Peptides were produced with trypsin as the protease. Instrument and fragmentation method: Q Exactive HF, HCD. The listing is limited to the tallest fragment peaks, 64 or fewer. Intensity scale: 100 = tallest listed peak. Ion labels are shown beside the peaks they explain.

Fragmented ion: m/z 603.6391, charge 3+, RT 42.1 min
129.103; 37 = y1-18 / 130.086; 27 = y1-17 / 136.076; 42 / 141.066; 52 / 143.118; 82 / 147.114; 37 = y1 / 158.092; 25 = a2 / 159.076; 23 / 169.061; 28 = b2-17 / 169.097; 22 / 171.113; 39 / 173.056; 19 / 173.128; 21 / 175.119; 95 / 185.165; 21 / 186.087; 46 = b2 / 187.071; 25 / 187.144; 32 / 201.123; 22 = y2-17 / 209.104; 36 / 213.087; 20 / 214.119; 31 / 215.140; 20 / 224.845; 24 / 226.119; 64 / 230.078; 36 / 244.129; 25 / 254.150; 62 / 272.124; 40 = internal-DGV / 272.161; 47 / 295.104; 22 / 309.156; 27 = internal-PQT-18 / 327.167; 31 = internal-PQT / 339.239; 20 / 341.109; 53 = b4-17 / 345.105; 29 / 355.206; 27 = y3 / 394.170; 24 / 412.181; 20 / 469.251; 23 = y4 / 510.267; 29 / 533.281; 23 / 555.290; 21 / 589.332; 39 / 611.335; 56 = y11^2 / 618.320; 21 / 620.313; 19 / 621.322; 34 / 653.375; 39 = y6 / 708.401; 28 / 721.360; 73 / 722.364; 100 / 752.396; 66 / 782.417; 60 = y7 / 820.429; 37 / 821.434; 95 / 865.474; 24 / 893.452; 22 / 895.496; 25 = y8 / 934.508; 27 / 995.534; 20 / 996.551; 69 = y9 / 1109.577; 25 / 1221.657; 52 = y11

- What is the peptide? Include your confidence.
  ANDGVMPQTIEALNHAK, 0.99

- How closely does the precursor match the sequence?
  Since the calculated m/z is 603.6368, the error works out to +3.7 ppm.